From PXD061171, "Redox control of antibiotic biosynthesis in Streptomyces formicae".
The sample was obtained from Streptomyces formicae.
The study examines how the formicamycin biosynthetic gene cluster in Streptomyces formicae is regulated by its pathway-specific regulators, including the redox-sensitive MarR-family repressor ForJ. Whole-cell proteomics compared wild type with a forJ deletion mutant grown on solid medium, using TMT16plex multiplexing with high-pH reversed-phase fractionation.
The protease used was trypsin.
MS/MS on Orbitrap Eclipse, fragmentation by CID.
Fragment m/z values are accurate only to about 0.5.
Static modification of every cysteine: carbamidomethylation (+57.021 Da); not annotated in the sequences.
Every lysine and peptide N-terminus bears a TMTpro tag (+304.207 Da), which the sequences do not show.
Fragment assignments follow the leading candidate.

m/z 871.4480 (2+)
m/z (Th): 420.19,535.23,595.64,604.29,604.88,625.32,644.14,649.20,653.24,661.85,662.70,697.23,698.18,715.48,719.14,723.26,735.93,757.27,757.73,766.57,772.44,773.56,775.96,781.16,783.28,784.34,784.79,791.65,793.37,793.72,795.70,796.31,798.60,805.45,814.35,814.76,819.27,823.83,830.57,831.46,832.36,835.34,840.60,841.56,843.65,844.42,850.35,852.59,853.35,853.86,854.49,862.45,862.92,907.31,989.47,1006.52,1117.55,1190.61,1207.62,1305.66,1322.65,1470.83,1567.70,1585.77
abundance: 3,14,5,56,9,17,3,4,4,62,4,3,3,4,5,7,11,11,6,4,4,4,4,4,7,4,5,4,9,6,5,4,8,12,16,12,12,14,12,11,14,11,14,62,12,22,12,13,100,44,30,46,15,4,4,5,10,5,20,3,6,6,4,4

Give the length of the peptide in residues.
Its length is 12 residues.

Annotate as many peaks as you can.
420.19 -> b1, 535.23 -> b2, 604.29 -> y10²⁺, 625.32 -> y5, 649.20 -> b3, 661.85 -> y11²⁺, 719.14 -> b4-NH3, 735.93 -> b10²⁺, 805.45 -> a5, 862.45 -> precursor-H2O²⁺, 989.47 -> y8-NH3, 1006.52 -> y8, 1117.55 -> b7, 1190.61 -> y10-NH3, 1207.62 -> y10, 1305.66 -> y11-NH3, 1322.65 -> y11, 1470.83 -> b10, 1567.70 -> b11

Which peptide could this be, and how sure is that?
DDNSPQRPQQPR
Chance of being right: 99%

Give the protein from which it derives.
Yip1 domain-containing protein (KY5_4220c, A0A291QCD6), residues 11 to 22.

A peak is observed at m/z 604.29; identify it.
m/z 604.29 is labelled y10²⁺, which refers to the last 10 residues (NSPQRPQQPR), charge 2+.

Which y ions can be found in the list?
y5, y8, y10 and y11.